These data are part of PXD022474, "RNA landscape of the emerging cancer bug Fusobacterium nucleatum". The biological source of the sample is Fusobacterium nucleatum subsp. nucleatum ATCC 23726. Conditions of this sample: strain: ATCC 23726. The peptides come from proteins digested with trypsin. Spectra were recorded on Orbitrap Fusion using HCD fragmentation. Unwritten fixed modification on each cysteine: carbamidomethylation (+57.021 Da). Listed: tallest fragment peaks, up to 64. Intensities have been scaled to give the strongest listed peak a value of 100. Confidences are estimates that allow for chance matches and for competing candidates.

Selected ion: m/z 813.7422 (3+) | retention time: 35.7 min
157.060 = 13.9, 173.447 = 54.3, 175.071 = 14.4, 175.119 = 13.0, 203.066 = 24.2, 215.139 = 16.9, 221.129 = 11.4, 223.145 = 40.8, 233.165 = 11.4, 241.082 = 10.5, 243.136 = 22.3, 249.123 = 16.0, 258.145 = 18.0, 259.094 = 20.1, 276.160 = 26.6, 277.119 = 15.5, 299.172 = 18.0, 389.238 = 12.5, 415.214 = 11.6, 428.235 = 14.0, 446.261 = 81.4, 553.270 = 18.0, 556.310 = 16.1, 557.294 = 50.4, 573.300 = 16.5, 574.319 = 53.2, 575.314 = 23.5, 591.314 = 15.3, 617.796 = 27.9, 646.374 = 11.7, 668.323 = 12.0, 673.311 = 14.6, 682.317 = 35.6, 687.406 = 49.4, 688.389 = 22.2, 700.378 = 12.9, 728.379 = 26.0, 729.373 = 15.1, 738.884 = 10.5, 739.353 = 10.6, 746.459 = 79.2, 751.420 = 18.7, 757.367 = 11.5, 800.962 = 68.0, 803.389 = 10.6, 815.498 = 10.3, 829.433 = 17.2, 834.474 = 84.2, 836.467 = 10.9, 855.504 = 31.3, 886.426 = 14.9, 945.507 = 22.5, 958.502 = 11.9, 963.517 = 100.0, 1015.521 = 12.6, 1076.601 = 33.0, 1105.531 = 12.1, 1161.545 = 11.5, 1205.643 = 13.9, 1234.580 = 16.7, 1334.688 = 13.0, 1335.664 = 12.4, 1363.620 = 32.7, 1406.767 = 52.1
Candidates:
- SDFKLHTFEEEIEFIQGLEK: near certain, 99%
PTMs: none | Elemental formula: C112H167N25O36 | Calculated mass: 2438.2006 Da | Explained intensity: 63% | Backbone bonds with an ion: 14 of 19 | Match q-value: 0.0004 | Protein's organism: Fusobacterium nucleatum | Residues whose order the peaks leave open: S1-D2, F3-L5, F8-E9, E19-K20
Ions assigned:
- a2, 175.071
- b2, 203.066
- internal-EI-CO, 215.139
- internal-TF-CO, 221.129
- internal-EE-H2O, 241.082
- internal-EI, 243.136
- internal-TF, 249.123
- y2-H2O, 258.145
- internal-EE, 259.094
- y2, 276.160
- internal-FE, 277.119
- internal-IQG, 299.172
- y3, 389.238
- b7++, 415.214
- y4, 446.261
- b9++, 553.270
- y5-H2O, 556.310
- y5-NH3, 557.294
- b5-H2O, 573.300
- y5, 574.319
- b5, 591.314
- b10++, 617.796
- b11-H2O++, 673.311
- b11++, 682.317
- y6, 687.406
- a6, 700.378
- b6, 728.379
- b13++, 803.389
- b7, 829.433
- y7, 834.474
- y8-H2O, 945.507
- y8, 963.517
- y9, 1076.601
- b9, 1105.531
- y10, 1205.643
- b10, 1234.580
- y11, 1334.688
- b11, 1363.620